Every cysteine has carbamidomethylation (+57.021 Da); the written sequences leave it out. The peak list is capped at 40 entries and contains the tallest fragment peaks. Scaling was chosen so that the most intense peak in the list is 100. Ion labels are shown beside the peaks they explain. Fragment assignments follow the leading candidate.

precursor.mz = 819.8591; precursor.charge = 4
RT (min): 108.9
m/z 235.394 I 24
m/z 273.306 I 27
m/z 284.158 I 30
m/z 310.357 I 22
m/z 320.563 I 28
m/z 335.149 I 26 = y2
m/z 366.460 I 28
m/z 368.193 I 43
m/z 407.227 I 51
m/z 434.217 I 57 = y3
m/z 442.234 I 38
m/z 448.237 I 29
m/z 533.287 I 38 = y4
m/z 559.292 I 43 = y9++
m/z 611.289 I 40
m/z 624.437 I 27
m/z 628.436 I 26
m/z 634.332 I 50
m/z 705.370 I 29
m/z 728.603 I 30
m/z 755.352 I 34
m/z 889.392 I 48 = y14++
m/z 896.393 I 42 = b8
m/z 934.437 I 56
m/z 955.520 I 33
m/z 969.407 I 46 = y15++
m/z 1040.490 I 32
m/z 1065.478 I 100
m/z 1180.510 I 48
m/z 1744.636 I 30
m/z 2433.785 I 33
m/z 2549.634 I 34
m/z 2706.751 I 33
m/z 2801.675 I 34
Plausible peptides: {"VEVMHDGQWGTVCDDEWDLRDAEVVCR": "probable"}
Precursor mass error: +0.1 ppm
Share of listed intensity explained: 23%
Bonds covered: 7 of 26
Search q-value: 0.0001
Order not fixed by the main ion series: V1-Q8, W9-V12, D14-D18, L19-E23, C26-R27

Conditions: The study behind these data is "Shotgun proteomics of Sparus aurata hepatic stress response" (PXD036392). organism=Sparus aurata. Recorded for this sample: material: liver; trial: net handling; time: 45 days. Digestion protease: trypsin. Measured on Q Exactive.